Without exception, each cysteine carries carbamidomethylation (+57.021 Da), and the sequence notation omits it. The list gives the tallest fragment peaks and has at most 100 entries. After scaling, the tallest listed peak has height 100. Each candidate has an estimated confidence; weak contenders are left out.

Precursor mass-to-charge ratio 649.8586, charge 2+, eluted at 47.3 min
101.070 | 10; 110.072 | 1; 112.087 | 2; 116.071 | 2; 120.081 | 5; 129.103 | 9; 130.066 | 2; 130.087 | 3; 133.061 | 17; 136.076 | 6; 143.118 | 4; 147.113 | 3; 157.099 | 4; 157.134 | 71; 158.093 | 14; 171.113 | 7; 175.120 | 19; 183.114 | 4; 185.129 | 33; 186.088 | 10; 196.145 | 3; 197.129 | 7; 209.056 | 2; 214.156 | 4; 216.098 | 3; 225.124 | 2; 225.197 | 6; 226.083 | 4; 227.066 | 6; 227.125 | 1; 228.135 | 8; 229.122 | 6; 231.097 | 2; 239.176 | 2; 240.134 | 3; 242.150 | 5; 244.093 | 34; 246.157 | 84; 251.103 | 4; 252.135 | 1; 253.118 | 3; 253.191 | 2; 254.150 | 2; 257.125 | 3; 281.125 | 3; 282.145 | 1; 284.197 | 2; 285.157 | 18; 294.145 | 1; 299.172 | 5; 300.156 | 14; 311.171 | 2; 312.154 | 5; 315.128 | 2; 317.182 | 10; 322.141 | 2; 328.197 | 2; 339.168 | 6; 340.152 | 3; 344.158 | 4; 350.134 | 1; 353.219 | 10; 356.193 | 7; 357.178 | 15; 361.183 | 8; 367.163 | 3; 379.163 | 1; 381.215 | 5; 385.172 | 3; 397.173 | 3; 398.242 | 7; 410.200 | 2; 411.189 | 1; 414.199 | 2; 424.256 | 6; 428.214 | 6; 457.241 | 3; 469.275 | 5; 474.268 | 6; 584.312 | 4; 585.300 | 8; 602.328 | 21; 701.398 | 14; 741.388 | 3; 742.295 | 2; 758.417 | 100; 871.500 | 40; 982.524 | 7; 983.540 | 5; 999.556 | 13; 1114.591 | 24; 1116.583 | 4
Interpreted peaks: y_1 (175.120); y_2 (246.157); y_3 (361.183); y_4 (474.268); y_5 (602.328); y_6 (701.398); y_7 (758.417); y_8 (871.500); y_9 (999.556); y_10 (1114.591); b_2 (185.129); b_3 (300.156); b_4 (428.214); y_1-NH3 (158.093); y_3-NH3 (344.158); y_4-NH3 (457.241); y_5-H2O (584.312); y_5-NH3 (585.300); y_7-NH3 (741.388); b_3-H2O (282.145); b_4-H2O (410.200); b_4-NH3 (411.189); a_2 (157.134); internal GV-CO (129.103); internal LG-CO (143.118); internal GV (157.099); internal LG (171.113); internal QL-CO (214.156); internal DQ-CO (216.098); internal VQ (228.135); internal QL (242.150); internal DQ (244.093); internal GVQ (285.157); internal QLG (299.172); internal IDQ (357.178); internal QLGV (398.242); internal DQLG (414.199); imm Q (101.070); imm R-NH3 (112.087)
Peptide matches:
#1 AIDQLGVQIDAR, 99%
PTMs: none; Theoretical neutral mass: 1297.6990 Da; Bonds covered: 10 of 11; From protein: ABC transporter, ATP-binding protein (FUT82_04210, A0A0B7GYK8); Residues: 143-154; Observed mass: 1297.703 Da

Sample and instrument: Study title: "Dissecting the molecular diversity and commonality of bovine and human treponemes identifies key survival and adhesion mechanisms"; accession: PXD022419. Experimental condition: material: cell pellet. Proteins were cut into peptides with trypsin. Which instrument? Q Exactive.